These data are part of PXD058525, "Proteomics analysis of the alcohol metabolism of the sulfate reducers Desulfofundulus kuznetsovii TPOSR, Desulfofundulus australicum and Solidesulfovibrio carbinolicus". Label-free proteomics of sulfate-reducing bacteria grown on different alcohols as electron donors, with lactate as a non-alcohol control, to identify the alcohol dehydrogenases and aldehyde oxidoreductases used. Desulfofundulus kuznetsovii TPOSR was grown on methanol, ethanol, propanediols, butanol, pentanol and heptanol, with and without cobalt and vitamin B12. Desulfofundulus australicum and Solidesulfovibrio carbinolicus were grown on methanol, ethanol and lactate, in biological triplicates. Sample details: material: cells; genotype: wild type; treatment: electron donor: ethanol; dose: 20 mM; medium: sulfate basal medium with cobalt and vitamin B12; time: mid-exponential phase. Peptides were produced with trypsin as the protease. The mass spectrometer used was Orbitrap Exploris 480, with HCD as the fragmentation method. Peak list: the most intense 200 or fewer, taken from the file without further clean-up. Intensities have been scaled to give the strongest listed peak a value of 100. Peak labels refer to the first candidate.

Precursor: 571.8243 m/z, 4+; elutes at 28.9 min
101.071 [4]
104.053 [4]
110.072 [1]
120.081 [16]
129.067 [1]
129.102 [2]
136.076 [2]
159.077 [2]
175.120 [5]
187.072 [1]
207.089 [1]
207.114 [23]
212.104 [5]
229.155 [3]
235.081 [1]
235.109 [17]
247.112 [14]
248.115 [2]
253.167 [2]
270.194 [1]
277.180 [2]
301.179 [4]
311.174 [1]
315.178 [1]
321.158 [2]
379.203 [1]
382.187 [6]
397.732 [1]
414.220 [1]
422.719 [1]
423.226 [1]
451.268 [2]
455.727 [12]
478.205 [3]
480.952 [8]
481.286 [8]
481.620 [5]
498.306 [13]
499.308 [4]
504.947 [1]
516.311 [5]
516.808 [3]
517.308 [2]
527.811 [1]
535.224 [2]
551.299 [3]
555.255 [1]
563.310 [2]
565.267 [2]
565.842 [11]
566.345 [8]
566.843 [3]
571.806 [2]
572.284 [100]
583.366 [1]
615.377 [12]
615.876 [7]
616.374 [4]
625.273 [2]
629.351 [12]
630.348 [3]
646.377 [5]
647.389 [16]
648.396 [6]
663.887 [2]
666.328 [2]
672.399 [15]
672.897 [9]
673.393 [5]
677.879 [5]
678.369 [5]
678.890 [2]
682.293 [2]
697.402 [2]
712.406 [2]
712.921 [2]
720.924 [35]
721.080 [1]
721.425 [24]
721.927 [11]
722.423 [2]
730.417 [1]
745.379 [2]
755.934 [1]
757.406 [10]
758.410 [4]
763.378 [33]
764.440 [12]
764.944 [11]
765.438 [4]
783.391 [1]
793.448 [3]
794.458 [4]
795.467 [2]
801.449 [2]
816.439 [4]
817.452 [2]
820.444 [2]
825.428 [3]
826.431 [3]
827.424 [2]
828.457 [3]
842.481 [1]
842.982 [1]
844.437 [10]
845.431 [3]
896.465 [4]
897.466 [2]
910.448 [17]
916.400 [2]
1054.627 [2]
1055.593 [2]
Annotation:
- y1 +R, 175.12
- y3 +IY, 451.27
- y5 +PV, 647.39
- y8 2+ +LRD, 516.31
- y9 2+ +V, 565.84
- y10 2+ +V, 615.38
- y11 2+ +N, 672.40
- y12 2+ +P, 720.92
- y12 3+, 480.95
- y13 2+ +S, 764.44
- y14 2+ +Q, 828.46
- b2 +LR, 270.19
- b4 +ID, 498.31
- b5 +M, 629.35
- b5 2+, 315.18
- b6 +Q, 757.41
- b6 2+, 379.20
- b7 +S, 844.44
- b7 2+, 422.72
- b18 2+, 1055.59
- y2-NH3, 321.16
- y6-NH3, 745.38
- y11-NH3 2+, 663.89
- y12-NH3 2+, 712.41
- y13-NH3 2+, 755.93
- b2-NH3, 253.17
- b7-H2O, 826.43
- b7-NH3, 827.42
- a7, 816.44
- PN internal, 212.10
- PNV internal, 311.17
- Q immonium, 101.07
- M immonium, 104.05
- Y immonium, 136.08
- y12 3+ M+1, 481.29
- y12 3+ M+2, 481.62
- b4 M+1, 499.31
- y8 2+ M+1, 516.81
- y8 2+ M+2, 517.31
- y9 2+ M+1, 566.35
- y9 2+ M+2, 566.84
- y10 2+ M+1, 615.88
- y10 2+ M+2, 616.37
- y5 M+1, 648.40
- y11 2+ M+1, 672.90
- y11 2+ M+2, 673.39
- y12 2+ M+1, 721.43
- y12 2+ M+2, 721.93
- y12 2+ M+3, 722.42
- b6 M+1, 758.41
- y13 2+ M+1, 764.94
Shortlist:
  LRIDMQSPNVVLRDPVIYR [0.99]
Molecular formula: C101H170N30O28S | Theoretical neutral mass: 2283.2522 Da | Error: +7.0 ppm | Intensity explained: 49% | Backbone bonds with an ion: 12 of 18 | From protein: Glutamine--tRNA ligase (glnS, A0A4P6I5M8) | Neutral mass: 2283.268 Da
Probable second peptide in the scan: SFFPDHQGPL/2 at m/z 572.78, with y2 229.16, b2 235.11, y5 551.30, y6 666.33, y7 763.38, y8 910.45, b8 916.40